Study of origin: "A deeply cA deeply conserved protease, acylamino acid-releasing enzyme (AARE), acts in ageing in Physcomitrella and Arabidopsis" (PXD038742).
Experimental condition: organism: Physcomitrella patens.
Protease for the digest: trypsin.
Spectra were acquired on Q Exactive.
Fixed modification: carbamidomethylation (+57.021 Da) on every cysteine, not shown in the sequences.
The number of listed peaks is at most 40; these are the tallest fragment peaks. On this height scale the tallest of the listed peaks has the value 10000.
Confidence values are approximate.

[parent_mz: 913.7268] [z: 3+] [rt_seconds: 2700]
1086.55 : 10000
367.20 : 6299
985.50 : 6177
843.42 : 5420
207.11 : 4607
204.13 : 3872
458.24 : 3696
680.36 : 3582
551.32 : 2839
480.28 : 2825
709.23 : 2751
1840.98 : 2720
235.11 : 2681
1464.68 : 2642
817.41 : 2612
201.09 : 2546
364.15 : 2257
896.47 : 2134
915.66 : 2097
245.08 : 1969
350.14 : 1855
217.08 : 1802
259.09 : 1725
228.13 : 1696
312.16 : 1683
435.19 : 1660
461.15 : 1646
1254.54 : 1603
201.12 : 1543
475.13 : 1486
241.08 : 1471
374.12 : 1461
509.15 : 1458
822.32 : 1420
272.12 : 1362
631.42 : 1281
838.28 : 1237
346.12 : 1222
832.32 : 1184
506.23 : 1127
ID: AYDDDEIEESEEDITAAYEALYGK [0.99]
Elemental formula: C118H171N25O50
Mass error: -0.8 ppm
Explained intensity: 72%
Measured neutral mass: 2738.159 Da
Order taken from the database: A1-Y2, D4-E6, E8-I14, G23-K24
Fragment annotation: int(EA) at 201.09; y_2 at 204.13; a_2 at 207.11; int(ES) at 217.08; b_2 at 235.11; int(EE-18) at 241.08; int(DE) at 245.08; int(EE) at 259.09; int(EES) at 346.12; b_3 at 350.14; int(AYE) at 364.15; y_3 at 367.20; int(EED) at 374.12; int(AAYE) at 435.19; int(SEED) at 461.15; int(DDDE) at 475.13; y_4 at 480.28; int(YDDD) at 509.15; y_5 at 551.32; y_6 at 680.36; b_6 at 709.23; b_7 at 822.32; y_7 at 843.42; y_9 at 985.50; y_10 at 1086.55